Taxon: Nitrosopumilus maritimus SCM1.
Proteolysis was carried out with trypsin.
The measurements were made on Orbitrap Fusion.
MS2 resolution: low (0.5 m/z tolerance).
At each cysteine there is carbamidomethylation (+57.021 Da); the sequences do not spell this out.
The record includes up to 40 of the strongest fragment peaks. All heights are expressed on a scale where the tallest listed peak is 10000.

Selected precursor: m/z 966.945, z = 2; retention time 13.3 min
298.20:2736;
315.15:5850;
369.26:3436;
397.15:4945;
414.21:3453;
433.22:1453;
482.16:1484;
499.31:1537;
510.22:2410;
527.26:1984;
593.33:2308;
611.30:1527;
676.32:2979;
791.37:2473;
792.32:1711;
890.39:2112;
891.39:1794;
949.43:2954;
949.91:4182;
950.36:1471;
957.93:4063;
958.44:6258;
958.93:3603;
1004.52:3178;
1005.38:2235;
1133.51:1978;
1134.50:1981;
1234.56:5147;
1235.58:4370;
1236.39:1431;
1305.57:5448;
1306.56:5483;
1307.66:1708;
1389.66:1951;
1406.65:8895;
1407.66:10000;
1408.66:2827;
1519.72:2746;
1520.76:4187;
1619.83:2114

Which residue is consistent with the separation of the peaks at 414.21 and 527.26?
Between the peaks lies a gap of 113.05, matching leucine or isoleucine (L/I), for which the residue mass is 113.08.

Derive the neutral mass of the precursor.
The expression (m/z − 1.00728) × 2 evaluates to 1931.875 Da.

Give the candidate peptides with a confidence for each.
#1 QGEVLTATENVDNENGDK (confidence 99%)

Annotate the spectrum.
298.20 [b3-NH3] | 315.15 [b3] | 397.15 [b4-NH3] | 414.21 [b4] | 433.22 [y4] | 499.31 [a5] | 510.22 [b5-NH3] | 527.26 [b5] | 611.30 [b6-NH3] | 676.32 [y6] | 791.37 [y7] | 890.39 [y8] | 958.44 [p-H2O 2+] | 1004.52 [y9] | 1005.38 [y9 iso1] | 1133.51 [y10] | 1234.56 [y11] | 1235.58 [y11 iso1] | 1305.57 [y12] | 1306.56 [y12 iso1] | 1389.66 [y13-NH3] | 1406.65 [y13] | 1519.72 [y14]

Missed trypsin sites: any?
No, none.

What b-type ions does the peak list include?
b3, b4 and b5.

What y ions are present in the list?
y4, y6, y7, y8, y9, y10, y11, y12, y13 and y14.

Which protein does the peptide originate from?
Uncharacterized protein (Nmar_0478, A9A188), residues 383 to 400.